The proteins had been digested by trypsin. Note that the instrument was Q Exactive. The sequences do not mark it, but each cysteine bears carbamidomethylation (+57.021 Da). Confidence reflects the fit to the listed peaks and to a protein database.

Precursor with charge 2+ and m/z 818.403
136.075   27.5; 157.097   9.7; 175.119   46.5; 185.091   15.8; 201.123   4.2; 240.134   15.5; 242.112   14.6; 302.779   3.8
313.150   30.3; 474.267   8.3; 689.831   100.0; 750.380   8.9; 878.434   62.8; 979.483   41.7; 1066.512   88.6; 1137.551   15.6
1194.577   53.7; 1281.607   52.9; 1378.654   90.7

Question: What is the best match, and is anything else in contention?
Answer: ASVPSGASTGAFEAVER
Chance of being right: 0.99
Alternatives: none

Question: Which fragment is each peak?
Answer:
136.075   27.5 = n/a; 157.097   9.7 = internal PS-CO; 175.119   46.5 = y1; 185.091   15.8 = internal PS; 201.123   4.2 = n/a; 240.134   15.5 = b3-H2O; 242.112   14.6 = internal PSG; 302.779   3.8 = n/a
313.150   30.3 = internal PSGA; 474.267   8.3 = y4; 689.831   100.0 = y14++; 750.380   8.9 = y6; 878.434   62.8 = y8; 979.483   41.7 = y9; 1066.512   88.6 = y10; 1137.551   15.6 = y11
1194.577   53.7 = y12; 1281.607   52.9 = y13; 1378.654   90.7 = y14

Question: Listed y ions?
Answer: y1, y4, y6, y8, y9, y10, y11, y12, y13 and y14.